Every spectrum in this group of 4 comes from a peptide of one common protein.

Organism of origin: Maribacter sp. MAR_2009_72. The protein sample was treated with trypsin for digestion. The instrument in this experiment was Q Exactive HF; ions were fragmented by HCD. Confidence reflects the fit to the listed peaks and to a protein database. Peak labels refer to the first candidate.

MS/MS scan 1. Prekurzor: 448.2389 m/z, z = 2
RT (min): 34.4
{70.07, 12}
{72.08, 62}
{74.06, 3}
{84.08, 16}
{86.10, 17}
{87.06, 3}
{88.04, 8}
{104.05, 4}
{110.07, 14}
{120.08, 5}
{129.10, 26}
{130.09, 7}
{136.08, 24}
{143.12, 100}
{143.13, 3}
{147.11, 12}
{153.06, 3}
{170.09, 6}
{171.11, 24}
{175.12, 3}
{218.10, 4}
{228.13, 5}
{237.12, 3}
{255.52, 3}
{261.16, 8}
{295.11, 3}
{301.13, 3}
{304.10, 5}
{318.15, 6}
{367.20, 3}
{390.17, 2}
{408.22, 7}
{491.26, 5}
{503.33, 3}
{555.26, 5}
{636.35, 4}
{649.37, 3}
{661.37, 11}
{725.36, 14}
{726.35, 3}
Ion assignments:
  143.12 a2
  72.08 V immonium
  129.10 y1-H2O
  171.11 b2
  86.10 L/I immonium
  84.08 K-NH3 immonium
  725.36 y6
  147.11 y1
  261.16 y2
  130.09 y1-NH3
  408.22 y3
  318.15 GLM[Oxidation] internal
  120.08 F immonium
  555.26 y4
  228.13 b3
  491.26 y4-CH4SO
  104.05 M immonium
  87.06 N immonium
Shortlist:
- AVGLM[Oxidation]FNK [firm, 99%]

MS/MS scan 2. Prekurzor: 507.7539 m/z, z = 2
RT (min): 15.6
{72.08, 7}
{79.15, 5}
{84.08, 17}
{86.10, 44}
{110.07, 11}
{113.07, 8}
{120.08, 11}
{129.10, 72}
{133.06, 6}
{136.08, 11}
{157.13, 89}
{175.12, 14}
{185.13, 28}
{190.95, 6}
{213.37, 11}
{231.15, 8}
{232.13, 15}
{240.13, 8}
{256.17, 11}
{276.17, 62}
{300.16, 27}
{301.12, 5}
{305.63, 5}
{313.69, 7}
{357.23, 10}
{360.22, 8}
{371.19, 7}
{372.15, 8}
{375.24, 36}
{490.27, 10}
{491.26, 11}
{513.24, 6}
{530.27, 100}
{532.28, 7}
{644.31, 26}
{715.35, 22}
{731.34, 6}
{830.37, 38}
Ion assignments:
  530.27 y5
  157.13 a2
  86.10 L/I immonium
  830.37 y8
  185.13 b2
  300.16 b3
  644.31 y6
  715.35 y7
  175.12 y1
  371.19 b4
  513.24 y5-NH3
  301.12 DAN internal
Shortlist:
- AIDANPSNGR [firm, 99%]

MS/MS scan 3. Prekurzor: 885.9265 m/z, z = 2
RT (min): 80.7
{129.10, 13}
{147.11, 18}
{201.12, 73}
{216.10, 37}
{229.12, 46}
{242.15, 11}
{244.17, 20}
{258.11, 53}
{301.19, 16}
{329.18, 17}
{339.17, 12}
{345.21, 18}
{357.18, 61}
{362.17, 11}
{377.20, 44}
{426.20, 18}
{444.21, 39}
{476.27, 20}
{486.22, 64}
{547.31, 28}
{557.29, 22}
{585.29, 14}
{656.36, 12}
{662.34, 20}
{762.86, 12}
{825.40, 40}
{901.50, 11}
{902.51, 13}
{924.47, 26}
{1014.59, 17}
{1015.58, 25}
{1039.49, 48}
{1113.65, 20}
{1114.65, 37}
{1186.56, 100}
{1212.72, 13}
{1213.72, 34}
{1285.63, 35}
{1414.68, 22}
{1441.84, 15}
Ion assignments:
  1186.56 y10
  201.12 a2
  486.22 b4
  357.18 b3
  258.11 QE internal
  1039.49 y9
  229.12 b2
  377.20 y3
  825.40 y7
  1285.63 y11
  547.31 y5
  924.47 y8
  1414.68 y12
  557.29 a5
  476.27 y4
  662.34 y6
  147.11 y1
  329.18 a3
  585.29 b5
  129.10 y1-H2O
  339.17 b3-H2O
  762.86 y13-H2O^2
  242.15 LQ internal
  362.17 VFD internal
Shortlist:
- DLQEVFDVYDAVTEK [firm, 99%]

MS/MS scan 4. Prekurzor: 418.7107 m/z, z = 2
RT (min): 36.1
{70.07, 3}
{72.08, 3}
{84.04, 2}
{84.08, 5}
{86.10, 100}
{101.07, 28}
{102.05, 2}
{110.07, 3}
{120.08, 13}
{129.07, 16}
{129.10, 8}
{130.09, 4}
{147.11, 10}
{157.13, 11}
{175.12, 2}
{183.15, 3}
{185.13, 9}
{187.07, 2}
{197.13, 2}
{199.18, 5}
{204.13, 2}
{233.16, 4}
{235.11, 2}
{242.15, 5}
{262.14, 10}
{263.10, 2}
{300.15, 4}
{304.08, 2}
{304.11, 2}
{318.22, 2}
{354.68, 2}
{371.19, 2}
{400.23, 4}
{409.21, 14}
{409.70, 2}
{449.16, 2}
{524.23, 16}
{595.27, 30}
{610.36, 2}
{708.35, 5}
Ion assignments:
  86.10 L/I immonium
  595.27 y5
  101.07 a2
  524.23 y4
  129.07 b2
  409.21 y3
  120.08 F immonium
  157.13 AL-CO internal
  262.14 y2
  147.11 y1
  185.13 AL internal
  129.10 y1-H2O
  84.08 K-NH3 immonium
  708.35 y6
  242.15 b3
  130.09 y1-NH3
  300.15 LAD internal
  263.10 DF internal
  187.07 AD internal
  449.16 ADFD internal
  409.70 precursor-H2O^2
  354.68 y6^2
  235.11 DF-CO internal
Shortlist:
- GALADFDK [firm, 99%]

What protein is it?
Uncharacterized protein (SAMN05192540_0664, A0A1H4JZP9, Maribacter dokdonensis).

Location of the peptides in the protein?
DLQEVFDVYDAVTEK (169-183), AVGLMFNK (266-273), GALADFDK (313-320), AIDANPSNGR (358-367).

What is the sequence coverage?
Sequence coverage: 41/457 residues, 9%.